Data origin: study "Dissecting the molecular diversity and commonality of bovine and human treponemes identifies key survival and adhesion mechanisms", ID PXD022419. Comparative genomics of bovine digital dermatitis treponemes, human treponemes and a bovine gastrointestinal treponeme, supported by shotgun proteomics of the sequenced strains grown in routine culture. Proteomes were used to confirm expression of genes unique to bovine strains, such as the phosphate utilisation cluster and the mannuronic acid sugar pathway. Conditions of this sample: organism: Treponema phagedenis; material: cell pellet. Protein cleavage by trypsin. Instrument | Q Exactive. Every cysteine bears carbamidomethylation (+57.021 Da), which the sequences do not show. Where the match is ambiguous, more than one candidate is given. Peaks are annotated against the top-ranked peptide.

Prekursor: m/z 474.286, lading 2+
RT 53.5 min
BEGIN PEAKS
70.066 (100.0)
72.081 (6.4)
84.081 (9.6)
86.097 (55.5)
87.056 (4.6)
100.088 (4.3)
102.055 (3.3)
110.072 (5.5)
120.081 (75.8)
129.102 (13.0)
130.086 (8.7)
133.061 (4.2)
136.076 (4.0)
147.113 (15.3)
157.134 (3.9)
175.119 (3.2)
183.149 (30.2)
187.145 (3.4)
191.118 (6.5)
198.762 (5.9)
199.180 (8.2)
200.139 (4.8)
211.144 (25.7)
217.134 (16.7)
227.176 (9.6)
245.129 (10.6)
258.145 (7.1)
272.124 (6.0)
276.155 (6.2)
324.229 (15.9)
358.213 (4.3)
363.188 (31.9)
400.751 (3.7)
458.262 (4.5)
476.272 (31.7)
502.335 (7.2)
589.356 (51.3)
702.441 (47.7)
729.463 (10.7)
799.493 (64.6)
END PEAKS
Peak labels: 70.066 [immonium P]; 84.081 [immonium K-NH3]; 86.097 [immonium L/I]; 102.055 [immonium E]; 120.081 [immonium F]; 129.102 [y1-H2O]; 130.086 [y1-NH3]; 147.113 [y1]; 183.149 [PL-CO internal]; 199.180 [LI-CO internal]; 211.144 [PL internal]; 217.134 [a2]; 227.176 [LI internal]; 245.129 [b2]; 258.145 [y2-H2O]; 276.155 [y2]; 324.229 [PLI internal]; 358.213 [b3]; 363.188 [y3]; 458.262 [y4-H2O]; 476.272 [y4]; 589.356 [y5]; 702.441 [y6]; 799.493 [y7]
ID: FPLILSEK with an M+1 precursor
Confidence: 0.90
Alternatives: none in contention
Share of listed intensity explained: 88%
Measured neutral mass: 946.557 Da (M+1 peak)